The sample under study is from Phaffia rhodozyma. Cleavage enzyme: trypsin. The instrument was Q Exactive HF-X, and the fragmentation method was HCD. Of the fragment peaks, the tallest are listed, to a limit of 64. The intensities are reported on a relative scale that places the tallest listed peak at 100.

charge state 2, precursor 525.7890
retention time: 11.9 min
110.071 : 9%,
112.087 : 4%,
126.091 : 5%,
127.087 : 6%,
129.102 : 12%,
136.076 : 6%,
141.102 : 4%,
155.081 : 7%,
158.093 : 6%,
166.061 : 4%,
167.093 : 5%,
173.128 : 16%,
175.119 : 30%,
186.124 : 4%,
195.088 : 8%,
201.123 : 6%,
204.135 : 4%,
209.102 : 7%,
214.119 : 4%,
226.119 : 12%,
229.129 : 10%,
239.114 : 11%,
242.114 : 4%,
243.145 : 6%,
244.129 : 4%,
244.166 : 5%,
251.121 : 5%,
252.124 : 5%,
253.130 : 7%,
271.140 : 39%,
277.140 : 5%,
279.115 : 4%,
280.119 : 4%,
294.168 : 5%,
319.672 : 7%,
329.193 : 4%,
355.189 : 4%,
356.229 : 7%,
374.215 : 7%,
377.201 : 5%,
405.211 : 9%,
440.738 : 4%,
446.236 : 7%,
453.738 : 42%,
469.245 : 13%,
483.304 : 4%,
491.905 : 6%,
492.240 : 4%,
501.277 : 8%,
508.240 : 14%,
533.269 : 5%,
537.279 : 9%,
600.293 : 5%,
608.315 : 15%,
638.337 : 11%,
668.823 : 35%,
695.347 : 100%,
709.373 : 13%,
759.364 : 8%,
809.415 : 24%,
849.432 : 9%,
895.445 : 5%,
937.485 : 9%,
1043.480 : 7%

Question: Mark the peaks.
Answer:
175.119 y_1+ +R
374.215 y_3+ +AQ
537.279 y_4+ +Y
608.315 y_5+ +A
695.347 y_6+ +S
937.485 y_7+ +K(gg)
469.245 y_7++
356.229 b_2+ +LK(gg)
158.093 y_1-NH3+
112.087 imm R-NH3
136.076 imm Y

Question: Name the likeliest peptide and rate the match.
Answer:
  LK(gg)SAYAQR (99%)

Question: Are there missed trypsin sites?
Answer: Count: 0.

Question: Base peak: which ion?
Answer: For m/z 695.347, the assignment is y_6+: the last 6 residues (SAYAQR), charge 1+.

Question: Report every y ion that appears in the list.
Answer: y1, y3, y4, y5, y6 and y7.

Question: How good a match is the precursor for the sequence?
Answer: The error is +1.6 ppm, given a calculated m/z of 525.7882.